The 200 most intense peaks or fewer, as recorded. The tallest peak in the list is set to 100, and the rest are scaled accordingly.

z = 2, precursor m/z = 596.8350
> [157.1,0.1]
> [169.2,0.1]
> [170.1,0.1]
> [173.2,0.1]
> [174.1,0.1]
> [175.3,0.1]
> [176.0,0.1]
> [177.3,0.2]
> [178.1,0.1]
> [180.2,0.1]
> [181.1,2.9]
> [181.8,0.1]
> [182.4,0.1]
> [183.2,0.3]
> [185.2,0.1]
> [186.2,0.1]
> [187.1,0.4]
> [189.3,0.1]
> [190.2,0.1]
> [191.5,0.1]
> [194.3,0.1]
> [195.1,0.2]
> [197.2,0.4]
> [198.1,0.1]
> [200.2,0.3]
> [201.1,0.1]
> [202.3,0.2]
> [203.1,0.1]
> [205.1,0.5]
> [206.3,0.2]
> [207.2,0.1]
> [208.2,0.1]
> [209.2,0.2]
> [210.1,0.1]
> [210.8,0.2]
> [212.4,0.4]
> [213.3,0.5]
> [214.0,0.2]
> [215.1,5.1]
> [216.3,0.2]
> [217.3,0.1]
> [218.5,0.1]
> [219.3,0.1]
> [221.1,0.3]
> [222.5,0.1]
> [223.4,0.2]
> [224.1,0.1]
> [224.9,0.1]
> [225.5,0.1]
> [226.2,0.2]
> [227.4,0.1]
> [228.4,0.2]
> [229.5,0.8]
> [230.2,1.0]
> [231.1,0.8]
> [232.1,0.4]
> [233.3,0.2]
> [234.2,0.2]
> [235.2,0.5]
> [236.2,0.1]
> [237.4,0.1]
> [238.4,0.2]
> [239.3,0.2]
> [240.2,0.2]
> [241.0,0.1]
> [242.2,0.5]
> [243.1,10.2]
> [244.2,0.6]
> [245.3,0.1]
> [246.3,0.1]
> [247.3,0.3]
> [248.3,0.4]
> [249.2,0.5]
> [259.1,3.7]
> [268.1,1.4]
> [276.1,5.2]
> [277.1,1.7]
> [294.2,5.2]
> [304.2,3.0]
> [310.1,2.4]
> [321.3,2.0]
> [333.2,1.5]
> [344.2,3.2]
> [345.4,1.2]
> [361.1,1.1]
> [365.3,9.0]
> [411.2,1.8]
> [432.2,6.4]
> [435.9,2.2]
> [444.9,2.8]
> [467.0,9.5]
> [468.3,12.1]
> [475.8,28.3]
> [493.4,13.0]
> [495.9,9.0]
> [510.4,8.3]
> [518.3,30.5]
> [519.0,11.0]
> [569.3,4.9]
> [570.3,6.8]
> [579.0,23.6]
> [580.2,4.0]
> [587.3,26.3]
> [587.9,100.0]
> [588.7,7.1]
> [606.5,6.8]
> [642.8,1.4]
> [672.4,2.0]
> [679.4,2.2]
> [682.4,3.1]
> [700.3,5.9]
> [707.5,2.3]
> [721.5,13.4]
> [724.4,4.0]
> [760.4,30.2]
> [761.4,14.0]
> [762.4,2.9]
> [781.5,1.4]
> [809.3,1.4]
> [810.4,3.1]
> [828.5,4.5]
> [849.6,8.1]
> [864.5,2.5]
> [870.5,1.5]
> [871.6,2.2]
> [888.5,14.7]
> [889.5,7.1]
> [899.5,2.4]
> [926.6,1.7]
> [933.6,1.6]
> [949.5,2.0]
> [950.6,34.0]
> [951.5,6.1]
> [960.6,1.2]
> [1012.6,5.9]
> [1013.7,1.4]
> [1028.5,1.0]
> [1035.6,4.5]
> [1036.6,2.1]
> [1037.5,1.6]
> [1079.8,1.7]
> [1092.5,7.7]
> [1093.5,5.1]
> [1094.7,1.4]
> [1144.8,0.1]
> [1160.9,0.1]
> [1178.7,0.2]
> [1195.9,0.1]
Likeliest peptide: IETQDIQALR(+6.02)
How sure: near certain, 99%
Other candidates: n/a
Mods: a heavy SILAC label on R10
Formula: C44[13C]6H87N15O18
Calculated mass: 1191.6555 Da
Error: -0.0 ppm
Intensity explained: 54%
Protein: NAD-dependent malic enzyme, mitochondrial (ME2, P23368)
Protein positions: 58-67
Taxon: Homo sapiens
Residues whose order the peaks leave open: I1-E2
Interpreted peaks:
  181.1 y1
  215.1 a2
  243.1 b2
  294.2 y2
  344.2 b3
  365.3 y3
  467.0 y8-H2O++
  475.8 y8++
  493.4 y4
  569.3 b5-H2O
  570.3 b5-NH3
  587.3 b5
  587.9 precursor-H2O++
  606.5 y5
  672.4 a6
  682.4 b6-H2O
  700.3 b6
  721.5 y6
  810.4 b7-H2O
  828.5 b7
  849.6 y7
  899.5 b8
  950.6 y8
  951.5 y8 13C
  1012.6 b9
  1013.7 b9 13C

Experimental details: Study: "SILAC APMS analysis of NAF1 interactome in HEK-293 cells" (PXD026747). Taxon: Homo sapiens. Experimental condition: strain: Flp-In T-REx 293; material: cells; time: 3 h induction. Cleavage enzyme: trypsin. Instrument | LTQ Orbitrap Elite. Fragment tolerance: 0.5 m/z.